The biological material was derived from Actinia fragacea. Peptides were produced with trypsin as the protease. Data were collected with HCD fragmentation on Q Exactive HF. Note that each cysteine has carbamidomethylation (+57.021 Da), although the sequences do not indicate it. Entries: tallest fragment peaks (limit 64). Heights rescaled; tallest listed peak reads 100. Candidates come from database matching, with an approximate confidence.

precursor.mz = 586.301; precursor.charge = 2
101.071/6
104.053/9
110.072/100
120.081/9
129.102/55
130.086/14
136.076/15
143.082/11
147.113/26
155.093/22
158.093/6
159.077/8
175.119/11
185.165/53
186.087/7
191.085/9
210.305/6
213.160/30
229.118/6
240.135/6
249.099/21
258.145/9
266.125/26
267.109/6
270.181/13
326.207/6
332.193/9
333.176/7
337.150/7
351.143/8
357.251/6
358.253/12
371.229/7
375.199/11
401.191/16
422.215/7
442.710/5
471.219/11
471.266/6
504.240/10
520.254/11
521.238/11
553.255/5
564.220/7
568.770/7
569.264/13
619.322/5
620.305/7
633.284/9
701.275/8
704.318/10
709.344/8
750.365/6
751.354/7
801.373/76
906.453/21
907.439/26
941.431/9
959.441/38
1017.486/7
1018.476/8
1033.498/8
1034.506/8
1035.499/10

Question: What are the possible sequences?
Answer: {"VLGTPAEEGGGGK": "high, 99%"}

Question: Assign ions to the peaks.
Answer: {"129.102": "y1-H2O", "130.086": "y1-NH3", "147.113": "y1", "185.165": "a2", "213.160": "b2", "270.181": "b3", "371.229": "b4", "375.199": "y5", "401.191": "y9++", "442.710": "y10-H2O++", "471.219": "y11-H2O++", "504.240": "y6", "633.284": "y7", "704.318": "y8", "801.373": "y9", "941.431": "y11-H2O", "959.441": "y11"}

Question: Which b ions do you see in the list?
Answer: b2, b3 and b4.